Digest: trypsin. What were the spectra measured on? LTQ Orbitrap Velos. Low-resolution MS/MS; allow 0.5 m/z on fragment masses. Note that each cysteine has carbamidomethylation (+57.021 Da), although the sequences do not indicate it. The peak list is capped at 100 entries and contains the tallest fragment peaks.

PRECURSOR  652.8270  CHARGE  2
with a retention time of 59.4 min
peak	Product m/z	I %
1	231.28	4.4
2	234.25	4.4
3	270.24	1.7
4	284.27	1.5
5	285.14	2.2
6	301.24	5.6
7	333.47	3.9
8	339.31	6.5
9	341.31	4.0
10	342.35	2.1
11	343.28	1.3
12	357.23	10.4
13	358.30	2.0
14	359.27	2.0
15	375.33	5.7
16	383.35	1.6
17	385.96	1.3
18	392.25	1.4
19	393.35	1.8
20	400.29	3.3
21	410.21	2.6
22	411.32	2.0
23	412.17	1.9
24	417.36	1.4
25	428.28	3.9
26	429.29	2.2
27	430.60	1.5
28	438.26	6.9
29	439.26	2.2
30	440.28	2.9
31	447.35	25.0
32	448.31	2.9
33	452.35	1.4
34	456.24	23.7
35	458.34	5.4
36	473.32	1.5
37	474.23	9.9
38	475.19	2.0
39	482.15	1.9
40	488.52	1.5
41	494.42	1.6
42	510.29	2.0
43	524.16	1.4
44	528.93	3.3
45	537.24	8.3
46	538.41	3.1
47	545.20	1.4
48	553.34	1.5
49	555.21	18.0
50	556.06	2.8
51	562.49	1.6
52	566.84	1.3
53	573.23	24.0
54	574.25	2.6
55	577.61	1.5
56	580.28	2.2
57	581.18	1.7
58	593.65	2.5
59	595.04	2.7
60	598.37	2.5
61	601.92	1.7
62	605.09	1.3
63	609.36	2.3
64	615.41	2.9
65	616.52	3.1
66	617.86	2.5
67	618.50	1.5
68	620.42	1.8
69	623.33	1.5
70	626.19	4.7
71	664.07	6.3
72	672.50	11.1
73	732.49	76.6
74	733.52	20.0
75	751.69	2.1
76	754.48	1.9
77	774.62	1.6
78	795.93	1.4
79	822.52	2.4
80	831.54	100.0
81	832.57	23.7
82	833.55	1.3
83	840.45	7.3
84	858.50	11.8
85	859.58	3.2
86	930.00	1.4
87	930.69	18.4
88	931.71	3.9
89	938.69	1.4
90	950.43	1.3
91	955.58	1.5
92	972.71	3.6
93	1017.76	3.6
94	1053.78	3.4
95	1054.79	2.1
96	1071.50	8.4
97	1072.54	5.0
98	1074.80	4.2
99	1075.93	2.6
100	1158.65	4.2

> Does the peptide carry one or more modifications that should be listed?
None.

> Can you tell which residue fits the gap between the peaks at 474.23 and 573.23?
Subtraction gives 99.00, which matches the residue mass of valine (V) (99.07).

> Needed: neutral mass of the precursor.
M = (m/z − 1.00728) × 2 = 1303.639 Da.

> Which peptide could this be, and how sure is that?
DDGSVVVWNVSK (99%)

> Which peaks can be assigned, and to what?
b2: 231.28
y2: 234.25
y3: 333.47
b4-H2O: 357.23
b4-H2O 13C: 358.30
b4: 375.33
y4: 447.35
y4 13C: 448.31
b5-H2O: 456.24
b5: 474.23
b5 13C: 475.19
b6-H2O: 555.21
b6-H2O 13C: 556.06
b6: 573.23
b6 13C: 574.25
y5-H2O: 615.41
b7: 672.50
y6: 732.49
y6 13C: 733.52
y7: 831.54
y7 13C: 832.57
b8-H2O: 840.45
b8: 858.50
b8 13C: 859.58
y8: 930.69
y8 13C: 931.71
b9: 972.71
y9: 1017.76
b10: 1071.50
b10 13C: 1072.54
y10: 1074.80
y10 13C: 1075.93
b11: 1158.65

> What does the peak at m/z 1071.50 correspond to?
At m/z 1071.50: b10, corresponding to the first 10 residues (DDGSVVVWNV), charge 1+.